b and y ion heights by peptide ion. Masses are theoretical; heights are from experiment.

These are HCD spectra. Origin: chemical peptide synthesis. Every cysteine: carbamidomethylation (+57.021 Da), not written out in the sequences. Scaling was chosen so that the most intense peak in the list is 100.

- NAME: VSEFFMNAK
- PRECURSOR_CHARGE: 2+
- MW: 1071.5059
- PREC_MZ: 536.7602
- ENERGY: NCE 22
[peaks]
* 147.113 -> 10 (y_1)
* 187.108 -> 66 (b_2)
* 218.150 -> 6 (y_2)
* 305.655 -> 5 (y_5^2+)
* 316.150 -> 18 (b_3)
* 332.193 -> 16 (y_3)
* 379.189 -> 3 (y_6^2+)
* 443.710 -> 13 (y_7^2+)
* 463.233 -> 37 (y_4)
* 487.226 -> 17 (y_8^2+)
* 610.302 -> 61 (y_5)
* 741.328 -> 2 (b_6)
* 757.370 -> 81 (y_6)
* 855.371 -> 1 (b_7)
* 886.413 -> 100 (y_7)
* 973.445 -> 88 (y_8)
END

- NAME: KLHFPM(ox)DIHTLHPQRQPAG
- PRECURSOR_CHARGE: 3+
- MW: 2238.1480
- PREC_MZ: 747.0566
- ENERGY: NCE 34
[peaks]
* 147.076 -> 3 (y_2)
* 242.186 -> 6 (b_2)
* 244.129 -> 13 (y_3)
* 372.188 -> 3 (y_4)
* 377.204 -> 4 (y_7^2+)
* 379.245 -> 17 (b_3)
* 445.733 -> 6 (y_8^2+)
* 526.314 -> 19 (b_4)
* 528.289 -> 7 (y_5)
* 552.799 -> 4 (y_10^2+)
* 568.289 -> 5 (b_9^2+)
* 618.813 -> 5 (b_10^2+)
* 621.329 -> 7 (y_11^2+)
* 656.347 -> 7 (y_6)
* 677.871 -> 10 (y_12^2+)
* 735.384 -> 4 (y_13^2+)
* 753.400 -> 100 (y_7)
* 857.428 -> 16 (y_15^2+)
* 885.429 -> 5 (b_7)
* 890.459 -> 33 (y_8)
* 930.962 -> 3 (y_16^2+)
* 934.491 -> 4 (b_15^2+)
* 999.492 -> 4 (y_17^2+)
* 1003.543 -> 12 (y_9)
* 1104.591 -> 15 (y_10)
* 1236.619 -> 3 (b_10)
* 1241.650 -> 7 (y_11)
END

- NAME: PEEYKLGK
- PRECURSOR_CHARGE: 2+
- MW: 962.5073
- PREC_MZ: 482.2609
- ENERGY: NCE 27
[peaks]
* 147.113 -> 48 (y_1)
* 204.134 -> 23 (y_2)
* 227.103 -> 66 (b_2)
* 317.218 -> 16 (y_3)
* 356.145 -> 29 (b_3)
* 409.208 -> 10 (b_7^2+)
* 445.313 -> 11 (y_4)
* 519.209 -> 13 (b_4)
* 608.377 -> 35 (y_5)
* 647.304 -> 11 (b_5)
* 737.419 -> 100 (y_6)
* 760.388 -> 15 (b_6)
* 866.462 -> 100 (y_7)
END